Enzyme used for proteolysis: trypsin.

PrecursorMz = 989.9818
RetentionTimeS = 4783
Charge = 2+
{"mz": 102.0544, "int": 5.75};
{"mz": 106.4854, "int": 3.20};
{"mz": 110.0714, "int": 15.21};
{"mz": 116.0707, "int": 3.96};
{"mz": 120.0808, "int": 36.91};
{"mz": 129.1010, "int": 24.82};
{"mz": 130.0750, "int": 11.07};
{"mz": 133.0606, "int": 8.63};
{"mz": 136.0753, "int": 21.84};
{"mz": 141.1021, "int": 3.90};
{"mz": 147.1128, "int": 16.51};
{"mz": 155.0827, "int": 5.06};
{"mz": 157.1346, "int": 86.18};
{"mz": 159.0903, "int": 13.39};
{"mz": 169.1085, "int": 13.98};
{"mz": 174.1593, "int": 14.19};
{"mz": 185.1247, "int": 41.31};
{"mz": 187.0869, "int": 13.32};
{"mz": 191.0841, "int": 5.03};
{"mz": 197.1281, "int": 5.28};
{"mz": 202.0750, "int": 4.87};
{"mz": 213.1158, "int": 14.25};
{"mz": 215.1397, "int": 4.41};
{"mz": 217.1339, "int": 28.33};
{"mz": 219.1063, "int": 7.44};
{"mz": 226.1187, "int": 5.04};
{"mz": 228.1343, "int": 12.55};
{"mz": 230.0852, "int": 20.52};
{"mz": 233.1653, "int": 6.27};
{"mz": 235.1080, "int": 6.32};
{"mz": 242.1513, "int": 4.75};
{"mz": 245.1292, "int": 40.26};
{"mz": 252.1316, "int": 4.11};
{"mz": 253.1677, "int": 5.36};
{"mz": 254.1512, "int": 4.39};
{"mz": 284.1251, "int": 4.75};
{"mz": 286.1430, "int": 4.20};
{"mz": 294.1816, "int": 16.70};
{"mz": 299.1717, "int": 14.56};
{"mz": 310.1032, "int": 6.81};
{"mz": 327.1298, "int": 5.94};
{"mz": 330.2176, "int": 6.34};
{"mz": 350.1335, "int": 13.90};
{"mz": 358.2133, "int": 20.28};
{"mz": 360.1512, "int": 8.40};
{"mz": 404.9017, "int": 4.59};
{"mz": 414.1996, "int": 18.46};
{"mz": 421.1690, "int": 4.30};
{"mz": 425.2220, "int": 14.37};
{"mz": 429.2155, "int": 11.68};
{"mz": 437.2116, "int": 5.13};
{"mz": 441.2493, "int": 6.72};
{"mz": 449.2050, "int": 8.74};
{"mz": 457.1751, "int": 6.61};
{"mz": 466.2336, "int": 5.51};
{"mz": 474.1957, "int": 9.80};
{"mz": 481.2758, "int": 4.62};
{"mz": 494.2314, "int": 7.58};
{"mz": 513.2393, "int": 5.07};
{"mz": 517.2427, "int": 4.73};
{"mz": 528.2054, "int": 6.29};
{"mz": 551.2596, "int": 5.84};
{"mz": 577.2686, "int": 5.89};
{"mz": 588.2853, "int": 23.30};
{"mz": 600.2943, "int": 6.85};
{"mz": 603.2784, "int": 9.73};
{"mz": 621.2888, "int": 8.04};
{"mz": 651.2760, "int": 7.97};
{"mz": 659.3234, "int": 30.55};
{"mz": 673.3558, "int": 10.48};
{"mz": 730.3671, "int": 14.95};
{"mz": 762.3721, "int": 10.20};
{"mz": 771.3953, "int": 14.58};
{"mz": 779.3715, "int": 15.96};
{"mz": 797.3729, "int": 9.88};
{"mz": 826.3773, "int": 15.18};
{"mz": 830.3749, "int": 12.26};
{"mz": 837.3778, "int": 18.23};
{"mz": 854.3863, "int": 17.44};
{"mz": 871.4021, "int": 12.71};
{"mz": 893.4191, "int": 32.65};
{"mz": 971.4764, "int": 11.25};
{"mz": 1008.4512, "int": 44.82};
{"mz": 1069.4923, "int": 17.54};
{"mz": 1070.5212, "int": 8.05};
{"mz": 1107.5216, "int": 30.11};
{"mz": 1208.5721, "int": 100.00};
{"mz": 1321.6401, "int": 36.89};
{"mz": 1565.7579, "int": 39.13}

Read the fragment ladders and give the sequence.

At charge 2+, a precursor m/z of 989.9818 gives a neutral mass of 1977.949 Da.

Series: y; read from: C-terminus; start: water plus a proton (19.018):
y1 147.1128: +128.0950 = K
y2 294.1816: +147.0688 = F
y3 425.2220: +131.0404 = M
y4 588.2853: +163.0633 = Y
y5 659.3234: +71.0381 = A
y6 730.3671: +71.0437 = A
y7 893.4191: +163.0520 = Y
y8 1008.4512: +115.0321 = D
y9 1107.5216: +99.0704 = V
y10 1208.5721: +101.0505 = T
y11 1321.6401: +113.0680 = L/I
y13 1565.7579: +244.1178 = a gap, perhaps F + P, or L/I + M
MH+ exceeds the last y ion by 413.20, corresponding to a gap (residues unknown)

b-ion ladder, read starting at the N-terminus, from a single proton (1.007):
b(n) 299.1717: +298.1644 = a gap (residues unknown)
b(n) 414.1996: +115.0279 = D
b(n) 771.3953: +357.1957 = a gap (residues unknown)

That gives (298.1644 Da)D(244.1178 Da)LTVDYAAYMFK; these steps do not settle the rest. L = Leu or Ile.

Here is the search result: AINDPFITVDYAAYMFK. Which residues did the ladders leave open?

298.1644: AIN, 298.164 by calculation
244.1178: PF, 244.121 by calculation
Total: 1977.955 Da calculated, 1977.949 Da from the precursor.

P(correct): 99%
Interpreted peaks: y1 at 147.1128 | y2 at 294.1816 | y3 at 425.2220 | y4 at 588.2853 | y5 at 659.3234 | y6 at 730.3671 | y7 at 893.4191 | y8 at 1008.4512 | y9 at 1107.5216 | y10 at 1208.5721 | y11 at 1321.6401 | y13 at 1565.7579 | b3 at 299.1717 | b4 at 414.1996 | b7 at 771.3953 | y1-H2O at 129.1010 | b5-NH3 at 494.2314 | a2 at 157.1346 | internal IT-H2O at 197.1281 | internal IT at 215.1397 | internal PF-CO at 217.1339 | internal IN at 228.1343 | internal YA at 235.1080 | internal PF at 245.1292 | internal NDP at 327.1298 | internal DYA at 350.1335 | internal PFI at 358.2133 | internal DYAA at 421.1690 | internal VDYA at 449.2050 | internal NDPF at 474.1957 | internal PFITVD at 673.3558 | F immonium at 120.0808 | Y immonium at 136.0753